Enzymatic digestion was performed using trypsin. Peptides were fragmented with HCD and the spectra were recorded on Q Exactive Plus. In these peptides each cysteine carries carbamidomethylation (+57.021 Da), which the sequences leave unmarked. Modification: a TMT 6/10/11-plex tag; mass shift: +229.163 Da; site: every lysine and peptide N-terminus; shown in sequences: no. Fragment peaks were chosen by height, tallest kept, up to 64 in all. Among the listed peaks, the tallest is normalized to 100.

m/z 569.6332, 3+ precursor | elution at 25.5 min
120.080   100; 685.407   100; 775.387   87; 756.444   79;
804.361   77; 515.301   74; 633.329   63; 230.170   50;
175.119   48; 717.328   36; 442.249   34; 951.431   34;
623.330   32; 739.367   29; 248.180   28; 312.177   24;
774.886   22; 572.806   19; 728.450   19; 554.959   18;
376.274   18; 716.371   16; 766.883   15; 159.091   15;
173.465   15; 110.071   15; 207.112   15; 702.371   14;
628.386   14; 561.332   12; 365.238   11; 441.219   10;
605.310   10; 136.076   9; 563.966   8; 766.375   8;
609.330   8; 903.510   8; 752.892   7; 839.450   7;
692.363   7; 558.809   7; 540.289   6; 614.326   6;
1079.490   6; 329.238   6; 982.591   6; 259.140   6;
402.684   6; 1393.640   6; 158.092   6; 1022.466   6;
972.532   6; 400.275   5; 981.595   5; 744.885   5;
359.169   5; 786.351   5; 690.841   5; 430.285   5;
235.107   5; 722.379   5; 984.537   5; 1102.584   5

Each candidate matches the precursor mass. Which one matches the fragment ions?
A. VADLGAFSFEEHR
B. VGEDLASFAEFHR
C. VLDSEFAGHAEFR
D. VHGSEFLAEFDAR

A
For the b and y ions, the match counts are 18 for A, 5 for B, 3 for C and 3 for D.

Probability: 90%
Peak identities: 110.071 [imm(H)] | 120.080 [imm(F)] | 158.092 [y1-NH3] | 175.119 [y1] | 207.112 [int. FS-CO] | 230.170 [tag ion] | 235.107 [int. FS] | 312.177 [y2] | 329.238 [b1] | 359.169 [y5^2] | 400.275 [b2] | 402.684 [y6^2] | 441.219 [y3] | 515.301 [b3] | 628.386 [b4] | 685.407 [b5] | 717.328 [y5] | 728.450 [a6] | 756.444 [b6] | 766.883 [b12^2] | 786.351 [y6-H2O] | 804.361 [y6] | 903.510 [b7] | 951.431 [y7] | 972.532 [b8-H2O] | 1022.466 [y8] | 1079.490 [y9]